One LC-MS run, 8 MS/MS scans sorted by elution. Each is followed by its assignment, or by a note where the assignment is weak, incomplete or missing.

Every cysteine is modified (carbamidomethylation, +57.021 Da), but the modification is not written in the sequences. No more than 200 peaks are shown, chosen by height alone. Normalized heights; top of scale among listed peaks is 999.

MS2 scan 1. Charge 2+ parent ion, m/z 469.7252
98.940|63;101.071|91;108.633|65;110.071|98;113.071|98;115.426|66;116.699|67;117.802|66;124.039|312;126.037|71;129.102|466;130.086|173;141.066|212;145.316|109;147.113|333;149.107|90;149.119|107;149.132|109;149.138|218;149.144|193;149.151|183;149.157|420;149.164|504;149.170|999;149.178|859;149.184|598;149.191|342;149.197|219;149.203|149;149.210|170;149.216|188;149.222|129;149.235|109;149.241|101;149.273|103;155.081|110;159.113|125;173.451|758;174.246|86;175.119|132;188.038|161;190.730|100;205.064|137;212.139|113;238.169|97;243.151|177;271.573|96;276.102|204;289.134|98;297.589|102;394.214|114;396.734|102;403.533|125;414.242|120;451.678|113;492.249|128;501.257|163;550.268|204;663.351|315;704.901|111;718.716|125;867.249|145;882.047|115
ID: no confident match

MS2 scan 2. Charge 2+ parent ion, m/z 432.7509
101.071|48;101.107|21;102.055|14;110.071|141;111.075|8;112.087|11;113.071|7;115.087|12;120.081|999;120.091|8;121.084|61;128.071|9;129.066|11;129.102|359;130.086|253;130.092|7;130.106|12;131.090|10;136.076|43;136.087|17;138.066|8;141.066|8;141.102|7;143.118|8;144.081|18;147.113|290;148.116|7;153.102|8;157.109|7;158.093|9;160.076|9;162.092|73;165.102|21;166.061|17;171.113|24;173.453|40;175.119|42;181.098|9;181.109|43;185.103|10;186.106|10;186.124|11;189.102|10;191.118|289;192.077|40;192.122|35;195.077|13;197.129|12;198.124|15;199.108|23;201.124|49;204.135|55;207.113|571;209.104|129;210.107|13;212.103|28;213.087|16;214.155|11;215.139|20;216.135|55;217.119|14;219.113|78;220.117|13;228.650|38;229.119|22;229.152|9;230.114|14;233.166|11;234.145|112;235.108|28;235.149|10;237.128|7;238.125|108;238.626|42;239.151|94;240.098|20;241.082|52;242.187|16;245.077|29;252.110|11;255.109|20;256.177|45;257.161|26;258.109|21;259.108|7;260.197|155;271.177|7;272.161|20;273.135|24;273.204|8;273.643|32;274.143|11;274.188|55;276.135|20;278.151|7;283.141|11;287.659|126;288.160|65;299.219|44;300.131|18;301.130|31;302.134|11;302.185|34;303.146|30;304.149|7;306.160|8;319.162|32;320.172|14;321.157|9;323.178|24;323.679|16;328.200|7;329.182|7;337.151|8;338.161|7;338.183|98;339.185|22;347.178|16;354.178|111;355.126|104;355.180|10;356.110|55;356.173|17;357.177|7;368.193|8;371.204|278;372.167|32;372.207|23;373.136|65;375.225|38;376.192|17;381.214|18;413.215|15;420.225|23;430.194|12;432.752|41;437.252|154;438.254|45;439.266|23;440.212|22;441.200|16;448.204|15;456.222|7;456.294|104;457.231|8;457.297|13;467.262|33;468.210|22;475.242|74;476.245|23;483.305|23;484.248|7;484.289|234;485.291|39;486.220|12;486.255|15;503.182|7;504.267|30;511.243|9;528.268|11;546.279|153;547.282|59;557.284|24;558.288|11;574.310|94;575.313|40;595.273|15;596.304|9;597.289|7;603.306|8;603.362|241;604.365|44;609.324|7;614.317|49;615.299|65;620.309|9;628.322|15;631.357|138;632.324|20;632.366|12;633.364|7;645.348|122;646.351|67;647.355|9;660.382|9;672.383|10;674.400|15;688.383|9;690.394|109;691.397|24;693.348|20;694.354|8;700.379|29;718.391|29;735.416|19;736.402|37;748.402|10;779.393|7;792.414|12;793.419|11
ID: VRDLFSK
Confidence: tentative
Close rivals: none close
Assigned peaks: 120.081 [F immonium] | 129.102 [y1-H2O] | 147.113 [y1] | 371.204 [b3] | 130.086 [y1-NH3] | 603.362 [a5] | 484.289 [b4] | 631.357 [b5] | 234.145 [y2] | 354.178 [b3-NH3] | 690.394 [a6] | 456.294 [a4] | 239.151 [b2-NH3] | 121.084 [F immonium iso1] | 216.135 [y2-H2O] | 256.177 [b2] | 604.365 [a5 iso1] | 432.752 [parent(2+)] | 485.291 [b4 iso1] | 467.262 [b4-NH3] | 700.379 [b6-H2O] | 718.391 [b6] | 691.397 [a6 iso1] | 372.207 [b3 iso1] | 101.107 [K immonium] | 381.214 [y3] | 217.119 [y2-NH3] | 457.297 [a4 iso1] | 130.106 [y1-H2O iso1] | 632.366 [b5 iso1] | 112.087 [R-NH3 immonium] | 748.402 [y6-NH3] | 131.090 [y1-NH3 iso1] | 355.180 [b3-NH3 iso1] | 235.149 [y2 iso1] | 633.364 [b5 iso2] | 148.116 [y1 iso1] | 609.324 [y5]
Likely also present: AFAHYRV, 2+, precursor 432.23. Ions: 219.113 [b2] | 274.188 [y2] | 437.252 [y3] | 574.310 [y4] | 645.348 [y5] | 792.414 [y6]

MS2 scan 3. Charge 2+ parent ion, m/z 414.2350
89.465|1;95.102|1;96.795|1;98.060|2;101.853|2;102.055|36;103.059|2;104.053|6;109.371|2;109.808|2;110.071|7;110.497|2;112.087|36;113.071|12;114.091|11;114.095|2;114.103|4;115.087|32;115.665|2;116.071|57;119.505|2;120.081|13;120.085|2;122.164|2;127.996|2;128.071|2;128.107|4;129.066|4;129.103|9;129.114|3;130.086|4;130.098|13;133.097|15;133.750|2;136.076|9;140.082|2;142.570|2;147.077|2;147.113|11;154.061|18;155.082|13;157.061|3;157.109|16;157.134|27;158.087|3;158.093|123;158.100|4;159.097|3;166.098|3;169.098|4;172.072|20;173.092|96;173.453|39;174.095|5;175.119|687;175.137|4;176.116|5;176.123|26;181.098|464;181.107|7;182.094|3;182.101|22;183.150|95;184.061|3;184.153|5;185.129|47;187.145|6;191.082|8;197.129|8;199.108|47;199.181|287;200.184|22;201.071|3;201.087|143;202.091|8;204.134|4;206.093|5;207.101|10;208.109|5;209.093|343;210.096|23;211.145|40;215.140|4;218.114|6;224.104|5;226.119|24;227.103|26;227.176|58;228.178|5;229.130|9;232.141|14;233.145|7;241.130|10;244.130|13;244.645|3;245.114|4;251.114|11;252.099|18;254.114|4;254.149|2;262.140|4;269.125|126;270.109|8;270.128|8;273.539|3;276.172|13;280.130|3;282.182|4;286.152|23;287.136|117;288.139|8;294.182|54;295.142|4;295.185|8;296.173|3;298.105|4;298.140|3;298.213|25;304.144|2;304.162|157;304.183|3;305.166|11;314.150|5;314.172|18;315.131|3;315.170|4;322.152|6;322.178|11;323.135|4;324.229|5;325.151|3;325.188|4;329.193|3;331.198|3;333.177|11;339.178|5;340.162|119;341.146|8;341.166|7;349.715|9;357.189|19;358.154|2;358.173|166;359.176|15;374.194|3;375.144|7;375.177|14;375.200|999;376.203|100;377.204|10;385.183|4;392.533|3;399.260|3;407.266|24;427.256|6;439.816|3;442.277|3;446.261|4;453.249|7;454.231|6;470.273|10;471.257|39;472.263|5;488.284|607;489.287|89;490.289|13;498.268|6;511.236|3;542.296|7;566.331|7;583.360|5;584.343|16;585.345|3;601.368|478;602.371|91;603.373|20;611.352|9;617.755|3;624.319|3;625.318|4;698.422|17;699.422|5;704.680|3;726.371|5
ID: EPLIAER
Confidence: confident
Close rivals: none close
Assigned peaks: 375.200 [y3] | 175.119 [y1] | 488.284 [y4] | 601.368 [y5] | 209.093 [b2-H2O] | 199.181 [int(LI-CO)] | 358.173 [y3-NH3] | 304.162 [y2] | 201.087 [int(AE)] | 158.093 [y1-NH3] | 287.136 [y2-NH3] | 376.203 [y3 iso1] | 173.092 [int(AE-CO)] | 183.150 [int(PL-CO)] | 602.371 [y5 iso1] | 489.287 [y4 iso1] | 227.176 [int(LI)] | 199.108 [a2] | 185.129 [int(IA)] | 211.145 [int(PL)] | 471.257 [y4-NH3] | 102.055 [a1] | 112.087 [R-NH3 immonium] | 157.134 [int(IA-CO)] | 176.123 [y1 iso1] | 227.103 [b2] | 298.213 [int(LIA)] | 210.096 [b2-H2O iso1] | 286.152 [y2-H2O] | 200.184 [int(LI-CO) iso1] | 603.373 [y5 iso2] | 357.189 [y3-H2O] | 314.172 [int(IAE)] | 698.422 [y6] | 157.109 [y1-H2O] | 584.343 [y5-NH3] | 359.176 [y3-NH3 iso1] | 490.289 [y4 iso2] | 305.166 [y2 iso1] | 322.178 [b3-H2O] | 377.204 [y3 iso2] | 470.273 [y4-H2O] | 349.715 [y6(2+)] | 288.139 [y2-NH3 iso1] | 202.091 [int(AE) iso1] | 427.256 [int(LIAE)] | 583.360 [y5-H2O] | 699.422 [y6 iso1] | 324.229 [int(PLI)] | 184.153 [int(PL-CO) iso1] | 228.178 [int(LI) iso1] | 472.263 [y4-NH3 iso1] | 174.095 [int(AE-CO) iso1] | 585.345 [y5-NH3 iso1] | 129.114 [R immonium] | 244.645 [y4(2+)] | 159.097 [y1-NH3 iso1] | 103.059 [a1 iso1]

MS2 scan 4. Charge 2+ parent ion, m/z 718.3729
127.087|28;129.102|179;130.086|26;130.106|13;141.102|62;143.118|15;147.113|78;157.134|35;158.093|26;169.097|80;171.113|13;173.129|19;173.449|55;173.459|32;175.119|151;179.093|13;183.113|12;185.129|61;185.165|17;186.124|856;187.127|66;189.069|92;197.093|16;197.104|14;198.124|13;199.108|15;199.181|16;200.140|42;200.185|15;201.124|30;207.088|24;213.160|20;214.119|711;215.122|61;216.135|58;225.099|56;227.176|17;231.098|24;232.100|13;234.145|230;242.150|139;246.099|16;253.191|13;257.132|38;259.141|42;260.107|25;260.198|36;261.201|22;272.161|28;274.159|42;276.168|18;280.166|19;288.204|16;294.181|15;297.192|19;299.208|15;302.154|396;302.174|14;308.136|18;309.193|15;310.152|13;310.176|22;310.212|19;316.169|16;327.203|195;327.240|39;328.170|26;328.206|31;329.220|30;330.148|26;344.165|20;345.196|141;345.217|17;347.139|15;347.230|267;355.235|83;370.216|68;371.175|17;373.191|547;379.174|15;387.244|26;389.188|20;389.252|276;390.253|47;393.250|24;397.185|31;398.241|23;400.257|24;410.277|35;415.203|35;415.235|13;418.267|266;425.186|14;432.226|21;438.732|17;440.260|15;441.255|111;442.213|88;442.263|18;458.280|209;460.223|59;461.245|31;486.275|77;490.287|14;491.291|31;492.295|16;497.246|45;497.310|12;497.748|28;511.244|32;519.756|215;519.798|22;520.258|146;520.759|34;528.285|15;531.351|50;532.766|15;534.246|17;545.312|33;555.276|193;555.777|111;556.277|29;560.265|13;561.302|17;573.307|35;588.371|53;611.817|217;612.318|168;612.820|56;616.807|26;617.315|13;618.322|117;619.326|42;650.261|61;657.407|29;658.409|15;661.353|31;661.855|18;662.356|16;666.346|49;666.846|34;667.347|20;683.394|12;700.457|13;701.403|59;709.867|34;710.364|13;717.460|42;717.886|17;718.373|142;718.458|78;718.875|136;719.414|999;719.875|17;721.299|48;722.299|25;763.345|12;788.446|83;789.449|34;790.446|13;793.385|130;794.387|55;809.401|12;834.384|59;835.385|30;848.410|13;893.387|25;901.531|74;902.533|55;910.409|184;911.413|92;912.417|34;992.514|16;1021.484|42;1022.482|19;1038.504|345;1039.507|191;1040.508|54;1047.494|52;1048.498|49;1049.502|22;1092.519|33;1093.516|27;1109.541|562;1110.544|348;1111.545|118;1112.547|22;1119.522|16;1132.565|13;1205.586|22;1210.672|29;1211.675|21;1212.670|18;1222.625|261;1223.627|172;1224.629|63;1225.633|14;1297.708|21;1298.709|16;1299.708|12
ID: NVLFM(ox)YAFSLSK
Confidence: doubtful
Close rivals: none close
Assigned peaks: 186.124 [a2] | 214.119 [b2] | 1109.541 [y9] | 1110.544 [y9 iso1] | 347.230 [y3] | 1222.625 [y10] | 234.145 [y2] | 611.817 [y10(2+)] | 327.203 [b3] | 555.276 [y9(2+)] | 129.102 [y1-H2O] | 1223.627 [y10 iso1] | 612.318 [y10(2+) iso1] | 718.373 [parent(2+)] | 718.875 [parent(2+) iso1] | 1111.545 [y9 iso2] | 555.777 [y9(2+) iso1] | 147.113 [y1] | 187.127 [a2 iso1] | 1224.629 [y10 iso2] | 215.122 [b2 iso1] | 216.135 [y2-H2O] | 612.820 [y10(2+) iso2] | 709.867 [parent-NH3(2+)] | 1092.519 [y9-NH3] | 661.353 [y11(2+)] | 328.206 [b3 iso1] | 329.220 [y3-H2O] | 556.277 [y9(2+) iso2] | 1093.516 [y9-NH3 iso1] | 130.086 [y1-NH3] | 310.176 [b3-NH3] | 1112.547 [y9 iso3] | 1205.586 [y10-NH3] | 661.855 [y11(2+) iso1] | 197.093 [b2-NH3] | 662.356 [y11(2+) iso2] | 299.208 [a3] | 309.193 [b3-H2O] | 1225.633 [b11-CH4SO] | 710.364 [parent-NH3(2+) iso1] | 130.106 [y1-H2O iso1]
Likely also present: HSTAHLMAQAVLR, 2+, precursor 717.89. Ions: 175.119 [y1] | 225.099 [b2] | 288.204 [y2] | 397.185 [b4] | 534.246 [b5] | 657.407 [y6] | 788.446 [y7] | 901.531 [y8] | 1048.498 [b10] | 1210.672 [y11] | 1297.708 [y12]

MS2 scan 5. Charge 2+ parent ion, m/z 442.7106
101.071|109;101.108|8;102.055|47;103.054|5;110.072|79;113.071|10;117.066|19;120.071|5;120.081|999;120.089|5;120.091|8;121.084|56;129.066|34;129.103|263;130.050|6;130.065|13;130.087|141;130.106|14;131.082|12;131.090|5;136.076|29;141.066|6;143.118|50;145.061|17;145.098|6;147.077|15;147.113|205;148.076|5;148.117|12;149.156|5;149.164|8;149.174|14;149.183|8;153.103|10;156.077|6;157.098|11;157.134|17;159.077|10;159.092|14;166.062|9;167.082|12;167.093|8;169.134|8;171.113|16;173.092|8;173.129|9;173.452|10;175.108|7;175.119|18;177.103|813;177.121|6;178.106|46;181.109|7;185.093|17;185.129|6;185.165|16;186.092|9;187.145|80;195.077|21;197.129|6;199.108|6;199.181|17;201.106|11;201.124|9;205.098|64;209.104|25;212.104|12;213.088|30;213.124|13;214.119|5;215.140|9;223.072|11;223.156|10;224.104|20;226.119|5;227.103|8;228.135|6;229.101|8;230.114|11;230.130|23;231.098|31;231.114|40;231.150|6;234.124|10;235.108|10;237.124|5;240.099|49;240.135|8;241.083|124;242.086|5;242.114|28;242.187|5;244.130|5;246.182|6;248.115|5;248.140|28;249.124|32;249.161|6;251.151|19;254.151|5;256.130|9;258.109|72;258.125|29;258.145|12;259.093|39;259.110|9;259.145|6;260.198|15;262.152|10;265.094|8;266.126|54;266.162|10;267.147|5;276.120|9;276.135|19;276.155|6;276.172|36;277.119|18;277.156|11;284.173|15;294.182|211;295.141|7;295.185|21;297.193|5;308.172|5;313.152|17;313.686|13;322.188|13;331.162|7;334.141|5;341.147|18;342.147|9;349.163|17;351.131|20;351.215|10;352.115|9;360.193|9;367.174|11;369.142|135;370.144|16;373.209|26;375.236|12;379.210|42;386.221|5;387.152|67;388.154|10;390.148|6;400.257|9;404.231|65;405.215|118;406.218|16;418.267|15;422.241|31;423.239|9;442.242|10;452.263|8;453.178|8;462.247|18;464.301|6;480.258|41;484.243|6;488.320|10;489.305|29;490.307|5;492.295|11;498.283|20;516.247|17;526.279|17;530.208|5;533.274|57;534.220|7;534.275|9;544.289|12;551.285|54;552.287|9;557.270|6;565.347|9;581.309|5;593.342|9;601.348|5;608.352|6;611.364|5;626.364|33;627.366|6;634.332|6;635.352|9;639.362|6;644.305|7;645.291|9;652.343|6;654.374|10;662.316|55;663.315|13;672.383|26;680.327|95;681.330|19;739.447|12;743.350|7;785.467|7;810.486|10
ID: GFEEQFK
Confidence: fairly confident
Close rivals: none close
Assigned peaks: 120.081 [F immonium] | 177.103 [a2] | 129.103 [y1-H2O] | 294.182 [y2] | 147.113 [y1] | 130.087 [y1-NH3] | 369.142 [int(EEQ-H2O)] | 241.083 [int(EE-H2O)] | 405.215 [y3-NH3] | 101.071 [Q immonium] | 680.327 [y5] | 258.109 [int(EQ)] | 387.152 [int(EEQ)] | 404.231 [y3-H2O] | 205.098 [b2] | 533.274 [y4-H2O] | 121.084 [F immonium iso1] | 662.316 [y5-H2O] | 551.285 [y4] | 240.099 [int(EQ-H2O)] | 102.055 [E immonium] | 178.106 [a2 iso1] | 259.093 [int(EE)] | 276.172 [y2-H2O] | 249.124 [int(FE-CO)] | 422.241 [y3] | 231.098 [int(EE-CO)] | 248.140 [int(QF-CO)] | 295.185 [y2 iso1] | 276.135 [int(QF)] | 681.330 [y5 iso1] | 277.119 [int(FE)] | 370.144 [int(EEQ-H2O) iso1] | 406.218 [y3-NH3 iso1] | 663.315 [y5-H2O iso1] | 148.117 [y1 iso1] | 230.114 [int(EQ-CO)] | 277.156 [y2-NH3] | 388.154 [int(EEQ) iso1] | 534.275 [y4-H2O iso1] | 552.287 [y4 iso1] | 259.110 [int(FE-H2O)] | 101.108 [K immonium] | 534.220 [int(FEEQ)] | 131.090 [y1-NH3 iso1] | 334.141 [b3] | 242.086 [int(EE-H2O) iso1]

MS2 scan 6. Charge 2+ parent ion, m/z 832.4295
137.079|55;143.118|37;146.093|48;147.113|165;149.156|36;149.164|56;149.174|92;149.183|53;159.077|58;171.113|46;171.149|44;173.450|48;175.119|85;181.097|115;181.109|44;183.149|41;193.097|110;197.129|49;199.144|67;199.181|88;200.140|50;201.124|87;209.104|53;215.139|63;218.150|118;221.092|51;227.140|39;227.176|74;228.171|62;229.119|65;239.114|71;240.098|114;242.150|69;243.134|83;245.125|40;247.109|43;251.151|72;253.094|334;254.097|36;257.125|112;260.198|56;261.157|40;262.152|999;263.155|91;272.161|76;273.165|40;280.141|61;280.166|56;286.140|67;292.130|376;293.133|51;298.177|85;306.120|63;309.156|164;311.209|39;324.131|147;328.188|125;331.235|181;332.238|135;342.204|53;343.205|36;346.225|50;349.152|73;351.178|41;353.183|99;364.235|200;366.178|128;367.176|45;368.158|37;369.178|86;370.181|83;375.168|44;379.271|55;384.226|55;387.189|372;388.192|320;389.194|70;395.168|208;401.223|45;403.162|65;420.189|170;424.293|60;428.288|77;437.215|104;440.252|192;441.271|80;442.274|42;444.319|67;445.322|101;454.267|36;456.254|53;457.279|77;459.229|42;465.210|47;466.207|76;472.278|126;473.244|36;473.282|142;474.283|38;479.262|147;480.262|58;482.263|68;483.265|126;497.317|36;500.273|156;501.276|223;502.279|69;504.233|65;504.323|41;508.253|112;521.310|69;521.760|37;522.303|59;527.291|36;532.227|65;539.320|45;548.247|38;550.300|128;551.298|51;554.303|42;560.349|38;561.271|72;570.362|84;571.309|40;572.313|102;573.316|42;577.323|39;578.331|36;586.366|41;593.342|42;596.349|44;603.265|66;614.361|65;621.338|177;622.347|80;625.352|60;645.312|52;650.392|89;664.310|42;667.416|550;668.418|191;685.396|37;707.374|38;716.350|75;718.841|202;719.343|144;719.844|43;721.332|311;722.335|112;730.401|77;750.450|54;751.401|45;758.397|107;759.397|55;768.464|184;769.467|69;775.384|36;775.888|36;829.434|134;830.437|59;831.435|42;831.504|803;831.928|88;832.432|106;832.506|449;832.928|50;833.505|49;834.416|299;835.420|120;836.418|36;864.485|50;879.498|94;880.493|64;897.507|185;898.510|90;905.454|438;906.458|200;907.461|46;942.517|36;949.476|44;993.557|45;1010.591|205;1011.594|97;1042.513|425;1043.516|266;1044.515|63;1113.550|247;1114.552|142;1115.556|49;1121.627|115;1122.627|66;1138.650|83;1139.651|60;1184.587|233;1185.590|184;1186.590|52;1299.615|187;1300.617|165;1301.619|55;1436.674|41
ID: unknown

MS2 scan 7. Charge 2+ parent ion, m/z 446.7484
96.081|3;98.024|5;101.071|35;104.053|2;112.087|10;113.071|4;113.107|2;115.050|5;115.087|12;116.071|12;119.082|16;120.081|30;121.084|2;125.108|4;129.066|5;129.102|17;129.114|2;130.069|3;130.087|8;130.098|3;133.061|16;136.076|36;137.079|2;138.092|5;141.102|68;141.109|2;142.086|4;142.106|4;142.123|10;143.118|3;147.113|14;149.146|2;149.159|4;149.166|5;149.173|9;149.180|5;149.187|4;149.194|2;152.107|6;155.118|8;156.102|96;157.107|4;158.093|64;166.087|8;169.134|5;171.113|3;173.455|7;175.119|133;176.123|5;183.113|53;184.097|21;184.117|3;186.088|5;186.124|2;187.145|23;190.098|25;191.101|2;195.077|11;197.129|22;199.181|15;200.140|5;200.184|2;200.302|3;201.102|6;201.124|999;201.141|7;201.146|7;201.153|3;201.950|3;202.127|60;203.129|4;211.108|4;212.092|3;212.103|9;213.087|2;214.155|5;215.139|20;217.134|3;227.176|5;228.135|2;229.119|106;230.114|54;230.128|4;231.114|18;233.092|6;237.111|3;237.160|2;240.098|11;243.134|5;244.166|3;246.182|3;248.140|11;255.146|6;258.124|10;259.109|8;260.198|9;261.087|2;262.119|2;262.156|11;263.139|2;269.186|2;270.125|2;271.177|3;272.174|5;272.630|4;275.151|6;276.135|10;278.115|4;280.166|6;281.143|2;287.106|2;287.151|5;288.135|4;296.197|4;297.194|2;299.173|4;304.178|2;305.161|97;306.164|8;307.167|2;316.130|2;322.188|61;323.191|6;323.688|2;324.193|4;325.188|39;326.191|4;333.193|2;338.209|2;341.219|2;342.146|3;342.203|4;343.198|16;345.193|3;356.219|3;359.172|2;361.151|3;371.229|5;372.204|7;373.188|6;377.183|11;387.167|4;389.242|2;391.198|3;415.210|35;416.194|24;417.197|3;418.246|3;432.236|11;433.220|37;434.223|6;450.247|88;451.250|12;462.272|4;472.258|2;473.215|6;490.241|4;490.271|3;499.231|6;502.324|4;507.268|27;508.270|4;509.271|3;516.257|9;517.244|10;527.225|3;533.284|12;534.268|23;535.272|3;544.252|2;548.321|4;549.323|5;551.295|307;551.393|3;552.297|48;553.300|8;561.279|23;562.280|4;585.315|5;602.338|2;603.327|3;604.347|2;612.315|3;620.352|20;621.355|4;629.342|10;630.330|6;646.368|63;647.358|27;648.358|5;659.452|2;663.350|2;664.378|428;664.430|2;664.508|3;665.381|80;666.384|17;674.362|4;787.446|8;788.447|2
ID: DILTQFR
Confidence: fairly confident
Close rivals: none close
Assigned peaks: 201.124 [a2] | 664.378 [y5] | 551.295 [y4] | 175.119 [y1] | 229.119 [b2] | 305.161 [y2-NH3] | 450.247 [y3] | 665.381 [y5 iso1] | 158.093 [y1-NH3] | 646.368 [y5-H2O] | 322.188 [y2] | 230.114 [int(TQ)] | 552.297 [y4 iso1] | 325.188 [int(LTQ-H2O)] | 433.220 [y3-NH3] | 101.071 [Q immonium] | 120.081 [F immonium] | 647.358 [y5-NH3] | 534.268 [y4-NH3] | 187.145 [int(LT-CO)] | 197.129 [int(LT-H2O)] | 215.139 [int(LT)] | 666.384 [y5 iso2] | 343.198 [int(LTQ)] | 199.181 [int(IL-CO)] | 533.284 [y4-H2O] | 451.250 [y3 iso1] | 248.140 [int(QF-CO)] | 377.183 [int(TQF)] | 432.236 [y3-H2O] | 112.087 [R-NH3 immonium] | 276.135 [int(QF)] | 212.103 [int(TQ-H2O)] | 306.164 [y2-NH3 iso1] | 553.300 [y4 iso2] | 323.191 [y2 iso1] | 434.223 [y3-NH3 iso1] | 648.358 [y5-NH3 iso1] | 227.176 [int(IL)] | 176.123 [y1 iso1] | 326.191 [int(LTQ-H2O) iso1] | 342.203 [b3] | 211.108 [b2-H2O] | 535.272 [y4-NH3 iso1] | 490.271 [int(LTQF)] | 323.688 [y5-H2O(2+)] | 200.184 [int(IL-CO) iso1] | 307.167 [y2-NH3 iso2] | 304.178 [y2-H2O] | 121.084 [F immonium iso1] | 359.172 [int(TQF-H2O)] | 129.114 [R immonium]

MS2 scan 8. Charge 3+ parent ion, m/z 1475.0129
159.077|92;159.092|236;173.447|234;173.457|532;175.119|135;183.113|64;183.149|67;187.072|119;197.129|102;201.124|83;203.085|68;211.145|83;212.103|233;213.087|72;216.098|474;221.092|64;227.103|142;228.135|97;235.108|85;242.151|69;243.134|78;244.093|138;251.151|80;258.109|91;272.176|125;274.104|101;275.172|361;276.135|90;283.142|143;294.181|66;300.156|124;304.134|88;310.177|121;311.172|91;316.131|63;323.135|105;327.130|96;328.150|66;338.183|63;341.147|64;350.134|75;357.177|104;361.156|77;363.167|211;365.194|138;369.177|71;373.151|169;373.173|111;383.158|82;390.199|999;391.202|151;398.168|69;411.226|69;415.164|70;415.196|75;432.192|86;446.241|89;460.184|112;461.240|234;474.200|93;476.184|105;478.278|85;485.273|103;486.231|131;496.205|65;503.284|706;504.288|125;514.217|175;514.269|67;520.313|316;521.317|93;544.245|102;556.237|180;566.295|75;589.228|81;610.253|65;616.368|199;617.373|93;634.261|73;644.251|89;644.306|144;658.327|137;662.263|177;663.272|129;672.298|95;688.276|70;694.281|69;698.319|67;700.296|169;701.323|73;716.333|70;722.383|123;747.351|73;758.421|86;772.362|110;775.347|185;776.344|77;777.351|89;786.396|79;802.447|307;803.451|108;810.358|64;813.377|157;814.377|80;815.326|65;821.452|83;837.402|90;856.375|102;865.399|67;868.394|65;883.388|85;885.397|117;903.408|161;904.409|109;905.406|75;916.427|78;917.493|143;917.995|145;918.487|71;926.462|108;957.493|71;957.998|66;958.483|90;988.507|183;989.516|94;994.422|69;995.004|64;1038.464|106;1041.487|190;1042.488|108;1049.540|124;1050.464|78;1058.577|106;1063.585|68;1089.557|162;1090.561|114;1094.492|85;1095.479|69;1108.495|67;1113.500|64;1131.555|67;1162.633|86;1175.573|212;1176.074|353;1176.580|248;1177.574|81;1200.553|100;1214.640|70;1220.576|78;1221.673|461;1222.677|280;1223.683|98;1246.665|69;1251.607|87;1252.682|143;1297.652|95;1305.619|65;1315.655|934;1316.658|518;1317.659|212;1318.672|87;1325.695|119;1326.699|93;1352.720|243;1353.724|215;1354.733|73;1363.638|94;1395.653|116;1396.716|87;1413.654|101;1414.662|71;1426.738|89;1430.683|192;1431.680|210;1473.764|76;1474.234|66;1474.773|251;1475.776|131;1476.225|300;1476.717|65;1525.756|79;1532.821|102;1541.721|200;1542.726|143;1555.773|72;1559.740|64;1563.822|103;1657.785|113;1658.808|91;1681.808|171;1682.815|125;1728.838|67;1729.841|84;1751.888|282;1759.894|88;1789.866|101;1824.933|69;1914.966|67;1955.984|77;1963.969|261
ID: no peptide assigned

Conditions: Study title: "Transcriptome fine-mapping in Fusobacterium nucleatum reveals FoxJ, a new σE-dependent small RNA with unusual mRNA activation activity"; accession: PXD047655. The sample derives from Fusobacterium nucleatum subsp. nucleatum ATCC 23726. Digested with trypsin. Run on Orbitrap Fusion, fragmented with HCD.